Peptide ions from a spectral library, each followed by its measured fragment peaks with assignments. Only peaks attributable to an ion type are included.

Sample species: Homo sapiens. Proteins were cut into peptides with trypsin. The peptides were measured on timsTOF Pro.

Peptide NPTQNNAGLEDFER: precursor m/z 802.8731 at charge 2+
- 1292.589 226 y11+
- 1164.522 382 y10+
- 1050.487 333 y9+
- 936.439 515 y8+
- 865.407 606 y7+
- 794.863 331 p-NH3++ isotope
- 794.359 179 p-NH3++
- 793.876 281 p-H2O++
- 745.847 999 y13++
- 740.341 154 b7+
- 723.292 154 b7-NH3+
- 697.319 356 y12++
- 695.293 206 y5+
- 688.817 152 y12-NH3++
- 638.288 156 y11-NH3++
- 566.258 388 y4+
- 451.233 325 y3+
- 441.203 179 b4+
- 423.197 233 b4-H2O+
Conf.: high

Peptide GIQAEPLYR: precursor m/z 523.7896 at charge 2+
- 876.459 418 y7+
- 859.437 265 y7-NH3+
- 858.444 43 y7-H2O+
- 748.400 792 y6+
- 731.366 26 y6-NH3+
- 692.353 30 b7-NH3+
- 677.362 312 y5+
- 660.329 50 y5-NH3+
- 659.355 78 y5-H2O+
- 548.320 999 y4+
- 531.292 132 y4-NH3+
- 451.269 94 y3+
- 434.241 21 y3-NH3+
- 430.225 48 y7-NH3++
- 429.729 250 y7-H2O++
- 370.212 60 b4+
- 338.185 104 y2+
- 329.146 67 int QAE
- 321.157 74 y2-NH3+
- 299.174 88 b3+
- 274.666 34 y4++
Conf.: high

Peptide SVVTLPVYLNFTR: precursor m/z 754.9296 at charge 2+
- 1223.658 77 y10+
- 1009.544 999 y8+
- 992.514 56 y8-NH3+
- 912.484 41 y7+
- 813.430 84 y6+
- 745.927 54 p-H2O++
- 650.359 35 y5+
- 561.820 68 y9++
- 537.277 42 y4+
- 505.274 56 y8++
- 500.307 96 b5+
- 482.302 238 b5-H2O+
- 387.229 105 b4+
- 369.213 247 b4-H2O+
- 286.178 47 b3+
Conf.: high

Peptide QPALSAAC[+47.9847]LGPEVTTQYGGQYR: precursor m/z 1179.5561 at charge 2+
- 1456.701 636 y13+ isotope
- 1455.694 628 y13+
- 1398.659 403 y12+
- 1172.579 152 y10+
- 972.454 374 y8+
- 960.443 497 b10+
- 943.419 181 b10-NH3+
- 903.421 841 b9+
- 871.409 128 y7+
- 790.339 416 b8+
- 743.346 177 y6+
- 639.346 999 b7+
- 622.309 164 b7-NH3+
- 580.286 337 y5+
- 568.300 132 b6+
- 550.297 135 b6-H2O+
- 497.279 130 b5+
- 479.267 177 b5-H2O+
- 469.278 137 a5+
- 338.186 122 y2+
- 279.141 169 b3-H2O+
Conf.: fairly high